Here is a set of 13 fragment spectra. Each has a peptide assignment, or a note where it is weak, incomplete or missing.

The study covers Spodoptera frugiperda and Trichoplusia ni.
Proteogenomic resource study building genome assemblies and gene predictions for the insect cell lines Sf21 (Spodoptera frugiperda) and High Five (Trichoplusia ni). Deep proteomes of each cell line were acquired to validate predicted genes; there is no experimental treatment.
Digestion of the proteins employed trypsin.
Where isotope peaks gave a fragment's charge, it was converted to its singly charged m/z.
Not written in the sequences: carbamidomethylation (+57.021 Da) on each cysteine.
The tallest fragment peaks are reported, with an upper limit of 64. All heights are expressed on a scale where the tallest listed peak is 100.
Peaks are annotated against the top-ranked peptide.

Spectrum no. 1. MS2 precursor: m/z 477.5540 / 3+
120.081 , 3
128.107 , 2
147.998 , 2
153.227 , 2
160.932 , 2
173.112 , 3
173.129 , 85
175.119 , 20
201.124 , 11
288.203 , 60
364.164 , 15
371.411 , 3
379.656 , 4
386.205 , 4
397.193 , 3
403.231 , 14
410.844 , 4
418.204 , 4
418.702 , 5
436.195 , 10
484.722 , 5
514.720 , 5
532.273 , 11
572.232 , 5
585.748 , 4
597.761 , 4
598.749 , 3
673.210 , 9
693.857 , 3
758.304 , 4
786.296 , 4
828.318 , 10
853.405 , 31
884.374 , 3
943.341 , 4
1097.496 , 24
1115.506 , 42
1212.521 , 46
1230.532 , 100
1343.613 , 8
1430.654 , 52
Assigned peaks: 175.119 -> y_1; 288.203 -> y_2; 403.231 -> y_3; 532.273 -> y_4; 484.722 -> y_8²⁺; 1115.506 -> y_9; 1230.532 -> y_10; 1343.613 -> y_11; 201.124 -> b_2; 673.210 -> b_6; 786.296 -> b_7; 386.205 -> y_3-NH3; 1097.496 -> y_9-H2O; 1212.521 -> y_10-H2O; 173.129 -> a_2; 758.304 -> a_7; 1430.654 -> prec; 120.081 -> immonium F
Suggested sequence: SIDFDGLIEDLR plus a calcium ion in place of two protons (+37.947 Da), site not determined (0.90)
Precursor neutral mass: 1429.640 Da

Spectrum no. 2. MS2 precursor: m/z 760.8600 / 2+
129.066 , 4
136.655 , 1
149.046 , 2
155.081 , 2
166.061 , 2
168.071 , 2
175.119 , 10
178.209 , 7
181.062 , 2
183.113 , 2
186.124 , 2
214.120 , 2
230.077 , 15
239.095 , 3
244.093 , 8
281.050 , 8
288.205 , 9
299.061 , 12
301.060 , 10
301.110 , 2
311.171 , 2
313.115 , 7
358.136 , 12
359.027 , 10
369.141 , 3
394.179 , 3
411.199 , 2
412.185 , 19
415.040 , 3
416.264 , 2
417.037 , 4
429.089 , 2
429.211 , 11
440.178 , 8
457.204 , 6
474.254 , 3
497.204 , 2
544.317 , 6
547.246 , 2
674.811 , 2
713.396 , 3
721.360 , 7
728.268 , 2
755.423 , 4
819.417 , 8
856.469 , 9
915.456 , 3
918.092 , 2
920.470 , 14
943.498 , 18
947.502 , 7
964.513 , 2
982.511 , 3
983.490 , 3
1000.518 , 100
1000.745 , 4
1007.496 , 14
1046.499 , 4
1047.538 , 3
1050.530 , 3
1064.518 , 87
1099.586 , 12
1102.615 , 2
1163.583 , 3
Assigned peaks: 175.119 -> y_1; 288.205 -> y_2; 416.264 -> y_3; 544.317 -> y_4; 819.417 -> y_6; 920.470 -> y_7; 1007.496 -> y_8; 1064.518 -> y_9; 1163.583 -> y_10; 129.066 -> b_2; 244.093 -> b_3; 358.136 -> b_4; 457.204 -> b_5; 856.469 -> y_7-CH4SO; 943.498 -> y_8-CH4SO; 1000.518 -> y_9-CH4SO; 1046.499 -> y_9-H2O; 1099.586 -> y_10-CH4SO; 440.178 -> b_5-NH3; 497.204 -> b_6-NH3; 429.211 -> a_5
Suggested sequence: GADNVGSTQM[Oxidation]QQIR (0.99)
Molecular formula: C59H101N21O24S
Calculated monoisotopic mass: 1519.7049 Da
Matched intensity: 65%
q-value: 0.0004
Precursor neutral mass: 1519.705 Da

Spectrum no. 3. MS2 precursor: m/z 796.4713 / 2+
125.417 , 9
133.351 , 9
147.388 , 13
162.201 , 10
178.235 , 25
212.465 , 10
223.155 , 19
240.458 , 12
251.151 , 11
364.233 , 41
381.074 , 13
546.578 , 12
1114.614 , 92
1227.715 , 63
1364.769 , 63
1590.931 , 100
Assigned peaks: 1114.614 -> y_9; 1227.715 -> y_10; 1364.769 -> y_11; 364.233 -> b_3; 1590.931 -> prec; 223.155 -> internal LH-CO; 251.151 -> internal LH
Suggested sequence: ILHLENNKLEVLR at M+1 (0.85)
Molecular formula: C71H123N21O20
Calculated monoisotopic mass: 1589.9253 Da
Matched intensity: 77%
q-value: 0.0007
Precursor neutral mass: 1590.928 Da (M+1 peak)

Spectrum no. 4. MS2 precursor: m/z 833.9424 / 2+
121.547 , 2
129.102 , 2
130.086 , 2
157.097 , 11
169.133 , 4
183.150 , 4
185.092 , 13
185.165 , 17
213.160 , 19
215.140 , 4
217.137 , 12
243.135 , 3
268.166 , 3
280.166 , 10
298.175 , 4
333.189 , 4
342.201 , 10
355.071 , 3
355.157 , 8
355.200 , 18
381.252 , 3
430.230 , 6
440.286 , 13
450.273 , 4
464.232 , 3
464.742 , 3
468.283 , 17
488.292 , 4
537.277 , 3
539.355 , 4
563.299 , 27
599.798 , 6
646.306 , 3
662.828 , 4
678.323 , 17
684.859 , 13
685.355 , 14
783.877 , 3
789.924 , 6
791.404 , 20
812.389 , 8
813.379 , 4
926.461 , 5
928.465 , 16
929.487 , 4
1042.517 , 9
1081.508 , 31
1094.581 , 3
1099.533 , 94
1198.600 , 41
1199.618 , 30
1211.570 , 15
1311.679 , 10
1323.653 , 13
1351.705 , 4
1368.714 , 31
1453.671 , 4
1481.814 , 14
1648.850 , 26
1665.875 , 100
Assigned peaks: 333.189 -> y_3; 464.232 -> y_4; 563.299 -> y_5; 678.323 -> y_6; 791.404 -> y_7; 928.465 -> y_8; 464.742 -> y_8²⁺; 1042.517 -> y_9; 1099.533 -> y_10; 1198.600 -> y_11; 599.798 -> y_11²⁺; 1311.679 -> y_12; 1368.714 -> y_13; 684.859 -> y_13²⁺; 1481.814 -> y_14; 789.924 -> y_15²⁺; 185.092 -> b_2; 298.175 -> b_3; 355.200 -> b_4; 468.283 -> b_5; 1081.508 -> y_10-H2O; 1351.705 -> y_13-NH3; 280.166 -> b_3-H2O; 450.273 -> b_5-H2O; 157.097 -> a_2; 440.286 -> a_5; 1665.875 -> prec; 185.165 -> internal LV-CO; 213.160 -> internal LV; 268.166 -> internal PIG; 381.252 -> internal PIGL; 685.355 -> y_13²⁺ iso1
Suggested sequence: SPIGLVGNHIDVMTGR at M+1 (0.99)
Molecular formula: C71H120N22O22S
Calculated monoisotopic mass: 1664.8668 Da
Matched intensity: 76%
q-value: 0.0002
Precursor neutral mass: 1665.870 Da (M+1 peak)

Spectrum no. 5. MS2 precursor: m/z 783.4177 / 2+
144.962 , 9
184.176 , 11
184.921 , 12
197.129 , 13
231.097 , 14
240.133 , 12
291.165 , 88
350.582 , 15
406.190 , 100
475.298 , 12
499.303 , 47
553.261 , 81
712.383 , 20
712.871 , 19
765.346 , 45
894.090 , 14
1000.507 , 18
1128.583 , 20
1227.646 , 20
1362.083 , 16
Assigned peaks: 499.303 -> y_5; 1000.507 -> y_9; 1128.583 -> y_10; 1227.646 -> y_11; 712.383 -> y_13²⁺; 240.133 -> b_3
Suggested sequence: AAPVVQKEEN[Deamidated]GVAPR (0.90)
Molecular formula: C67H112N20O23
Calculated monoisotopic mass: 1564.8209 Da
Matched intensity: 23%
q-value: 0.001
Precursor neutral mass: 1564.821 Da

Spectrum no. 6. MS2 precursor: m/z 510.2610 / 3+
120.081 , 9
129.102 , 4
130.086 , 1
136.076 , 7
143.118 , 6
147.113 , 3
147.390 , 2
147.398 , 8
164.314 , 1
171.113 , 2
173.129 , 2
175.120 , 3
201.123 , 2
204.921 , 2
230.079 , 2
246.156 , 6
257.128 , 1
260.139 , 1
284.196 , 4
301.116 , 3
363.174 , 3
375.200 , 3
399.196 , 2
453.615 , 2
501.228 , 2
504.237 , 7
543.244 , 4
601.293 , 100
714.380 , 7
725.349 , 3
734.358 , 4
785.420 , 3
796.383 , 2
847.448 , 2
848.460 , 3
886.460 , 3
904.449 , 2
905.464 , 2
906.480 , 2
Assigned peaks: 175.120 -> y_1; 246.156 -> y_2; 375.200 -> y_3; 504.237 -> y_4; 601.293 -> y_5; 714.380 -> y_6; 785.420 -> y_7; 886.460 -> y_8; 543.244 -> b_5; 725.349 -> b_7-H2O; 796.383 -> b_8-H2O; 143.118 -> internal AV-CO; 171.113 -> internal AV; 173.129 -> internal VT-CO; 201.123 -> internal VT; 230.079 -> internal ND; 301.116 -> internal NDA
Suggested sequence: IENDAVTALPEEAR at M+1 (0.99)
Molecular formula: C64H106N18O25
Calculated monoisotopic mass: 1526.7577 Da
Matched intensity: 70%
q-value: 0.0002
Precursor neutral mass: 1527.761 Da (M+1 peak)

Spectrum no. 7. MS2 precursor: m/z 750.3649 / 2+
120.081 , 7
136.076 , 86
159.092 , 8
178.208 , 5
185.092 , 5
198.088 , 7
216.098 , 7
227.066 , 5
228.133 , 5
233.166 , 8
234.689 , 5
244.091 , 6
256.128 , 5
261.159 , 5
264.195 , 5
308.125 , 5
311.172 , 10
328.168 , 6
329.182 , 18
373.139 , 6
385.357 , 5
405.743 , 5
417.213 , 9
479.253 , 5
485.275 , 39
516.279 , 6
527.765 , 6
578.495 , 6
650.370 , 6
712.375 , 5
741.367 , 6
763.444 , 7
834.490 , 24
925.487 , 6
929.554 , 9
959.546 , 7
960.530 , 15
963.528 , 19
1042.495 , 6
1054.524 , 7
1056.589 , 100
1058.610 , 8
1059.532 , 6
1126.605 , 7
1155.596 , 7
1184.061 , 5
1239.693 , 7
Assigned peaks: 650.370 -> y_5; 763.444 -> y_6; 834.490 -> y_7; 963.528 -> y_8; 1126.605 -> y_9; 244.091 -> b_2; 373.139 -> b_3; 227.066 -> b_2-NH3; 216.098 -> a_2; 741.367 -> prec-NH3²⁺; 311.172 -> internal LQS-H2O; 329.182 -> internal LQS; 120.081 -> immonium F; 136.076 -> immonium Y
Suggested sequence: QDEYEALQSFLR at M+1 (0.99)
Molecular formula: C66H99N17O23
Calculated monoisotopic mass: 1497.7100 Da
Matched intensity: 39%
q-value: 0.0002
Precursor neutral mass: 1498.715 Da (M+1 peak)

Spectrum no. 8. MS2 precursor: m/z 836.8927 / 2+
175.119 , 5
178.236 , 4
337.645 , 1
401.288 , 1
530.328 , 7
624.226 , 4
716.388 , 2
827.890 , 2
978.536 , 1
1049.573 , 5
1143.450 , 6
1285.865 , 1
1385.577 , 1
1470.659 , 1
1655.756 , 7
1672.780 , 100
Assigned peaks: 175.119 -> y_1; 401.288 -> y_3; 530.328 -> y_4; 716.388 -> y_6; 978.536 -> y_8; 1049.573 -> y_9; 624.226 -> b_6; 1143.450 -> b_11; 1385.577 -> b_13; 827.890 -> prec-H2O²⁺; 1672.780 -> prec
Suggested sequence: NSVGEDAYVADELIR + a sodium ion in place of a proton (+21.982 Da) (site open) (0.90)
Precursor neutral mass: 1671.771 Da

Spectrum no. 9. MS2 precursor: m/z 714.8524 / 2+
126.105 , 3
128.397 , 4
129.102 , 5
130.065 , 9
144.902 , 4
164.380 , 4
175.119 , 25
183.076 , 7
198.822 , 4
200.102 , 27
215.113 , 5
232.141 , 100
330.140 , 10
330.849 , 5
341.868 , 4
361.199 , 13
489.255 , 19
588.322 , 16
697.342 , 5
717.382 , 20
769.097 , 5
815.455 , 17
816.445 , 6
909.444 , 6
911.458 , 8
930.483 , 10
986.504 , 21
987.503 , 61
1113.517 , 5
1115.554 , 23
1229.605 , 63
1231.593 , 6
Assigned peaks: 175.119 -> y_1; 361.199 -> y_2; 489.255 -> y_3; 588.322 -> y_4; 815.455 -> y_6; 930.483 -> y_7; 987.503 -> y_8; 1115.554 -> y_9; 1229.605 -> y_10; 200.102 -> b_2; 183.076 -> b_2-NH3
Suggested sequence: AQNQGN[Deamidated]VQVQWR (0.70) / AQNQGNVQ[Deamidated]VQWR (0.25)
Precursor neutral mass: 1427.690 Da

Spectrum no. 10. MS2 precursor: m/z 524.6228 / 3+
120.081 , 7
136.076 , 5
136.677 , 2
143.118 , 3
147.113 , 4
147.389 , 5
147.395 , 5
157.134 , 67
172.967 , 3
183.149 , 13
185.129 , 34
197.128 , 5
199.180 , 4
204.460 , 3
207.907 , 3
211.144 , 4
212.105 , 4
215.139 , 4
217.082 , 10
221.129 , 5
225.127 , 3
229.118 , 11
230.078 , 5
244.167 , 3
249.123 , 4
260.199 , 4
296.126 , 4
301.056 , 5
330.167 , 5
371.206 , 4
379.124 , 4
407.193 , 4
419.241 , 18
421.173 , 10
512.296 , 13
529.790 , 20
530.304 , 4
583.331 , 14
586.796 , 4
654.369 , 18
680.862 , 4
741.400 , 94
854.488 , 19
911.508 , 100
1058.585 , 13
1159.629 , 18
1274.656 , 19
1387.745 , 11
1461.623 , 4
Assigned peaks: 512.296 -> y_4; 583.331 -> y_5; 654.369 -> y_6; 741.400 -> y_7; 371.206 -> y_7²⁺; 854.488 -> y_8; 911.508 -> y_9; 1058.585 -> y_10; 529.790 -> y_10²⁺; 1159.629 -> y_11; 1274.656 -> y_12; 1387.745 -> y_13; 185.129 -> b_2; 157.134 -> a_2; 217.082 -> internal DT; 221.129 -> internal TF-CO; 229.118 -> internal LD; 249.123 -> internal TF; 330.167 -> internal LDT; 421.173 -> internal DTFG; 120.081 -> immonium F
Suggested sequence: ALLDTFGISAAHVTR (0.99)
Molecular formula: C70H114N20O21
Calculated monoisotopic mass: 1570.8467 Da
Matched intensity: 79%
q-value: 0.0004
Precursor neutral mass: 1570.847 Da

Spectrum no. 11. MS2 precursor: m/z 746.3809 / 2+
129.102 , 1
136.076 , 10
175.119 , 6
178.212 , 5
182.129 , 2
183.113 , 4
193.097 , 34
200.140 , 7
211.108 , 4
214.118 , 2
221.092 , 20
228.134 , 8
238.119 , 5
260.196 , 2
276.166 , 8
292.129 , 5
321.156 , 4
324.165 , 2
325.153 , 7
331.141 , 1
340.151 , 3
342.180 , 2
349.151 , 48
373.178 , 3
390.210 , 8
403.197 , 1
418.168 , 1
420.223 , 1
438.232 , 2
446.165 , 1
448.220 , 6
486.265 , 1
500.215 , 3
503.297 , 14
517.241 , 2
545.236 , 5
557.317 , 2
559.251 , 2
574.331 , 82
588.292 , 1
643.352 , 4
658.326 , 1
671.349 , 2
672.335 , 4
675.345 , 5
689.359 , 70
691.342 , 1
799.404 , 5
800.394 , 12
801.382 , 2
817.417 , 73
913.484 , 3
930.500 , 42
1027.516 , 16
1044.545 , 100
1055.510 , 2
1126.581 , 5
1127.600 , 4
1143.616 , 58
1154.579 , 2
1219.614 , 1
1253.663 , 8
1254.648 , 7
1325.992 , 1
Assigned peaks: 175.119 -> y_1; 276.166 -> y_2; 390.210 -> y_3; 503.297 -> y_4; 574.331 -> y_5; 689.359 -> y_6; 817.417 -> y_7; 930.500 -> y_8; 1044.545 -> y_9; 1143.616 -> y_10; 221.092 -> b_2; 349.151 -> b_3; 448.220 -> b_4; 675.345 -> b_6; 486.265 -> y_4-NH3; 671.349 -> y_6-H2O; 672.335 -> y_6-NH3; 799.404 -> y_7-H2O; 800.394 -> y_7-NH3; 1027.516 -> y_9-NH3; 1126.581 -> y_10-NH3; 1253.663 -> y_11-H2O; 1254.648 -> y_11-NH3; 331.141 -> b_3-H2O; 545.236 -> b_5-NH3; 658.326 -> b_6-NH3; 193.097 -> a_2; 321.156 -> a_3; 420.223 -> a_4; 200.140 -> internal QV-CO; 214.118 -> internal VN; 228.134 -> internal QV; 292.129 -> internal YQ; 342.180 -> internal QVN; 136.076 -> immonium Y
Suggested sequence: GYQVNLQN[Deamidated]ALNTR (0.99)
Molecular formula: C63H102N20O22
Calculated monoisotopic mass: 1490.7478 Da
Matched intensity: 90%
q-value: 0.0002
Precursor neutral mass: 1490.747 Da

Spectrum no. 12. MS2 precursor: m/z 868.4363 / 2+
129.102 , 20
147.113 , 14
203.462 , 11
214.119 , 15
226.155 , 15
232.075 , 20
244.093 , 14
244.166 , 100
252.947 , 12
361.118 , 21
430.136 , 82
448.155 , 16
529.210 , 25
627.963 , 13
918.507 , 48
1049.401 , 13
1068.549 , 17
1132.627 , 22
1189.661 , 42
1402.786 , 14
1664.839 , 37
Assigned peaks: 147.113 -> y_1; 244.166 -> y_2; 918.507 -> y_8; 1189.661 -> y_11; 232.075 -> b_2; 361.118 -> b_3; 448.155 -> b_4; 129.102 -> y_1-H2O; 226.155 -> y_2-H2O; 430.136 -> b_4-H2O; 529.210 -> b_5-H2O; 214.119 -> internal VN
Suggested sequence: [Carbamyl]-GMESVGTIGYQVNIPK (0.90)
Molecular formula: C75H122N20O25S
Calculated monoisotopic mass: 1734.8611 Da
Matched intensity: 73%
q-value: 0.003
Precursor neutral mass: 1734.858 Da

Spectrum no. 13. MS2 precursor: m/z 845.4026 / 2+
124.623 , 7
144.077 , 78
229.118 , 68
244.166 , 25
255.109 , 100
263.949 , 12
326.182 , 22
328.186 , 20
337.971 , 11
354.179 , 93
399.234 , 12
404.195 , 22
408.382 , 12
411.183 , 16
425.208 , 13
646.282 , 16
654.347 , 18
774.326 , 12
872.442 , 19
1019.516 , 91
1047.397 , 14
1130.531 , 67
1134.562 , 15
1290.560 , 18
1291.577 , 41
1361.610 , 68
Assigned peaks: 244.166 -> y_2; 404.195 -> y_3; 654.347 -> y_5; 872.442 -> y_7; 1130.531 -> y_9; 1290.560 -> y_10; 1361.610 -> y_11; 229.118 -> b_2; 328.186 -> b_3; 411.183 -> internal HLC
Suggested sequence: IDVACEEFAHLCPK at M+1 (0.90)
Molecular formula: C73H113N19O23S2
Calculated monoisotopic mass: 1687.7698 Da
Matched intensity: 38%
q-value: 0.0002
Precursor neutral mass: 1688.791 Da (M+1 peak)